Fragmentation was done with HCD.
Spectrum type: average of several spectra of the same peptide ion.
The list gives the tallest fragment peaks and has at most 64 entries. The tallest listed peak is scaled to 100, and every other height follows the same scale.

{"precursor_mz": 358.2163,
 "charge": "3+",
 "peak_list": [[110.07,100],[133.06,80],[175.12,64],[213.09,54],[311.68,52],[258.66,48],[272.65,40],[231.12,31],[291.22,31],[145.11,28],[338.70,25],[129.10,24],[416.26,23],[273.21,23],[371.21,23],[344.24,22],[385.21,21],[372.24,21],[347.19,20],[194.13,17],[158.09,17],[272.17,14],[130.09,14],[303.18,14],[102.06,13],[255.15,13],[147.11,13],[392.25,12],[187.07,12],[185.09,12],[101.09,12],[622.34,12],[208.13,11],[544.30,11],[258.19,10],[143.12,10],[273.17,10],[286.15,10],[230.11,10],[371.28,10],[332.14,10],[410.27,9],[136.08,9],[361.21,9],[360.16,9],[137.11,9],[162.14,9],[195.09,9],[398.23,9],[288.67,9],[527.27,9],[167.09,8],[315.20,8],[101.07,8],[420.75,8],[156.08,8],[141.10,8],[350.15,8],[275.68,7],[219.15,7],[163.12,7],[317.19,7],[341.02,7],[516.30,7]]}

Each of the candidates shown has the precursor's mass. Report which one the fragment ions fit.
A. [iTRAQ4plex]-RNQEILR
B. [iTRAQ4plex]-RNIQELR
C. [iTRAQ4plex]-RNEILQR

Option C. Looking at matched b and y ions, we get 2 for A, 2 for B and 6 for C.

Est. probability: 0.99
Interpreted peaks:
m/z 101.07: Q immonium
m/z 102.06: E immonium
m/z 145.11: cleaved tag
m/z 158.09: y1-NH3
m/z 175.12: y1
m/z 208.13: b2 2+
m/z 272.65: b3 2+
m/z 286.15: y2-NH3
m/z 303.18: y2
m/z 398.23: b2-NH3
m/z 416.26: y3
m/z 516.30: a3
m/z 527.27: b3-NH3
m/z 544.30: b3